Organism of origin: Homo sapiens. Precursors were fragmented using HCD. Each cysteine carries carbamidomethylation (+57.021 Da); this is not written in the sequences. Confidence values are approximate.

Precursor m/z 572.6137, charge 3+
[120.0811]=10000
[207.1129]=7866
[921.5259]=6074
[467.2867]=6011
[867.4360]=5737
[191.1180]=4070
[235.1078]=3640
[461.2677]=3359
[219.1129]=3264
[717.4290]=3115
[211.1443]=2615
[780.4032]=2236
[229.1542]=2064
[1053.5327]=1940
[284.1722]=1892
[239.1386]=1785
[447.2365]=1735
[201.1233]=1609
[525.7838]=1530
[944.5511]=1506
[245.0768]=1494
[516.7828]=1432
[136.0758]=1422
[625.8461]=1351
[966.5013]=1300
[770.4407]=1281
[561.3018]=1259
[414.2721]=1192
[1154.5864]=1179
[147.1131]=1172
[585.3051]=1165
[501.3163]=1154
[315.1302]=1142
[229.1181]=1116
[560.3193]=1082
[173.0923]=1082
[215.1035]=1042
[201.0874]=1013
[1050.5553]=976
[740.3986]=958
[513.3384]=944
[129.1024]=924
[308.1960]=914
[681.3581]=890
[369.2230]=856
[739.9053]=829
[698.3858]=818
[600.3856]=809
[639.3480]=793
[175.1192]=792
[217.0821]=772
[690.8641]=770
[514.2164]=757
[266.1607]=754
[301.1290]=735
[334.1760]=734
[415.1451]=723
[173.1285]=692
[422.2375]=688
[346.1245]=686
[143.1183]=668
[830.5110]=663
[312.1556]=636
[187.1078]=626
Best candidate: FAVDETSVSGYIYHK 0.99
Modified residues: none
Formula: C79H114N18O25
Precursor mass error: -0.6 ppm
Intensity explained: 35%
Cleavages seen: 10 of 14
Species: Homo sapiens
Measured neutral mass: 1714.819 Da
Residues the ladder does not order: F1-A2, V3-E5, G10-Y11
Explained peaks:
* 120.0811 = F immonium
* 867.4360 = y7
* 191.1180 = a2
* 219.1129 = b2
* 780.4032 = y6
* 1053.5327 = y9
* 284.1722 = y2
* 447.2365 = y3
* 136.0758 = Y immonium
* 966.5013 = y8
* 1154.5864 = y10
* 147.1131 = y1
* 560.3193 = y4
* 129.1024 = y1-H2O
* 266.1607 = y2-H2O
* 334.1760 = int. GYI
* 346.1245 = int. DET
Apparently also in the isolation window: AENLGFVGPLK (2+, m/z 572.82): b2 201.0874, b3 315.1302, y4 414.2721, y5 513.3384, y7 717.4290, y8 830.5110, y9 944.5511